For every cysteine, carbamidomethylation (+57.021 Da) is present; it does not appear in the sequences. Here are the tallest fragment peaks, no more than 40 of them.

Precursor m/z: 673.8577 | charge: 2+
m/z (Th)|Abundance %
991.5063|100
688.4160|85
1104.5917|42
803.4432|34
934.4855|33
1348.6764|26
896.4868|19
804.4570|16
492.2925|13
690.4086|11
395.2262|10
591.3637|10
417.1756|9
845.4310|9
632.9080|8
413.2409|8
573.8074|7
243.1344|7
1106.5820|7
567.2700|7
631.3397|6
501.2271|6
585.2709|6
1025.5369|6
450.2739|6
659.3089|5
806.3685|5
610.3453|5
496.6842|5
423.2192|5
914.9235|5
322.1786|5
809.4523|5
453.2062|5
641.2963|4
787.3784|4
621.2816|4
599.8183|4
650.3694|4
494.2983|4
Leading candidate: ELIGMDPVAVFR (secure)
Modified residues: none | Molecular formula: C61H99N15O17S | Theoretical neutral mass: 1345.7064 Da | Share of listed intensity explained: 64% | Protein's organism: Homo sapiens | Order taken from the database: E1-L2, A9-V10, F11-R12
Peak identities: y4 = 492.2925, y5 = 591.3637, y6 = 688.4160, y7 = 803.4432, y8 = 934.4855, y9 = 991.5063, y10 = 1104.5917, b2 = 243.1344, b4 = 413.2409, b6 = 659.3089, b10 = 1025.5369, b4-H2O = 395.2262, b6-H2O = 641.2963

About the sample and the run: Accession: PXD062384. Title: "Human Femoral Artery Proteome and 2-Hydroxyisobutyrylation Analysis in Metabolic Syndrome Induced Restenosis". The material is from Homo sapiens. Digestion was done with trypsin. Which instrument? timsTOF Pro. Where isotope peaks gave a fragment's charge, it was converted to its singly charged m/z.